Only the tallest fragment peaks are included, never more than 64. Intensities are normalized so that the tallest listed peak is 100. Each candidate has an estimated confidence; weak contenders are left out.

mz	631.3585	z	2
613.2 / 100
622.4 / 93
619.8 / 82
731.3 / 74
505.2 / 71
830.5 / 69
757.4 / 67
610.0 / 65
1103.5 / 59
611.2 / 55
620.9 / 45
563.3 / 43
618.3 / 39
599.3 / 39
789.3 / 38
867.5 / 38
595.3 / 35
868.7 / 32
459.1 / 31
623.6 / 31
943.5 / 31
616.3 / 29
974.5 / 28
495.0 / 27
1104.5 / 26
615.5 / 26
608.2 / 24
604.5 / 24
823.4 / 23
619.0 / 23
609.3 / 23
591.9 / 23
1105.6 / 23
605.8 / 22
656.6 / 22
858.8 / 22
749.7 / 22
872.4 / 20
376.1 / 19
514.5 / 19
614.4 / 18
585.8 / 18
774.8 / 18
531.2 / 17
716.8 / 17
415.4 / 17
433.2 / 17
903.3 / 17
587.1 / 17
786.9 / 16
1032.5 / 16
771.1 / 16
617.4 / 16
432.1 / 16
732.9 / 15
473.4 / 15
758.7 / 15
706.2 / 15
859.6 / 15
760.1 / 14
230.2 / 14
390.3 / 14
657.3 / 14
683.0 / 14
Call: (tmt)-C(cam)DIIVISGR
Estimated confidence: 0.99
Modified residues: a TMT 6/10/11-plex tag on the N-terminus and carbamidomethylation on C1 | Formula: C51[13C]4H97N14[15N]O16S | Calculated monoisotopic mass: 1260.7063 Da | Error: -3.0 ppm | Intensity explained: 26% | Cleavages seen: 6 of 8 | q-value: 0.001 | Protein: Vigilin (Hdlbp, Q9Z1A6) | Residues: 948-956 | Protein's organism: Rattus norvegicus | Precursor neutral mass: 1260.702 Da
Explained peaks: b1 = 390.3, y4 = 432.1, b2 = 505.2, y5 = 531.2, b3 = 618.3, parent-H2O²⁺ = 622.4, b4 = 731.3, y7 = 757.4, b5 = 830.5, y8 = 872.4, b6 = 943.5

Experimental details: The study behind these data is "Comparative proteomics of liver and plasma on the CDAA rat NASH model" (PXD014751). The origin of the sample is Rattus norvegicus. The sample: strain: Han Wistar (RjHan:WI); time: 12 weeks on diet; diet: CDAA and CSAA animals mixed in one TMT plex. The digestion used trypsin. The instrument in this experiment was Orbitrap Fusion Lumos; ions were fragmented by CID. Fragment tolerance: 0.5 m/z.